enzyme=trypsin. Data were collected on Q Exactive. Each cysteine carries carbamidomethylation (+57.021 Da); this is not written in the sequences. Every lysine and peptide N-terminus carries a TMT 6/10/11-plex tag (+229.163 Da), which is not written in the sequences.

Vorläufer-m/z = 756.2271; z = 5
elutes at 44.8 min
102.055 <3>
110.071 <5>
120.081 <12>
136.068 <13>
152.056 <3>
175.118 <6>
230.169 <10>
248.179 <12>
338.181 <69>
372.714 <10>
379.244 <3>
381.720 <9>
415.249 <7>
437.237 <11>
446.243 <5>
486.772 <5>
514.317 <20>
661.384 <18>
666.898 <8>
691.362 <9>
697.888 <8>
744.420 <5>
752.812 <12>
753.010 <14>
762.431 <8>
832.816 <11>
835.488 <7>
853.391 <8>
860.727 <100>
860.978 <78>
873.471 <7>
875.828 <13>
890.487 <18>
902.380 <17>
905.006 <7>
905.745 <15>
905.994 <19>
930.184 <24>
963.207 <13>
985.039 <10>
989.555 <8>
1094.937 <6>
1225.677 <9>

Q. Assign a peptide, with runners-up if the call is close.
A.
#1 NAVFTQVYEGLKPSDKYEKPLDYR | 99%

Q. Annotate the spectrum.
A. 102.055 immonium E, 120.081 immonium F, 175.118 y1, 230.169 whole tag, 338.181 y2, 415.249 b2, 514.317 b3, 661.384 b4, 744.420 b5-H2O, 752.812 precursor-NH3^5, 753.010 precursor-NH3^5 isotope, 762.431 b5, 832.816 y15+++, 835.488 y9++, 873.471 b6-NH3, 875.828 y16+++, 890.487 b6, 930.184 y17+++, 963.207 y18+++, 985.039 y12++, 989.555 b7

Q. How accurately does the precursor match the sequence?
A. Calculated m/z 756.2265 implies an error of +0.8 ppm.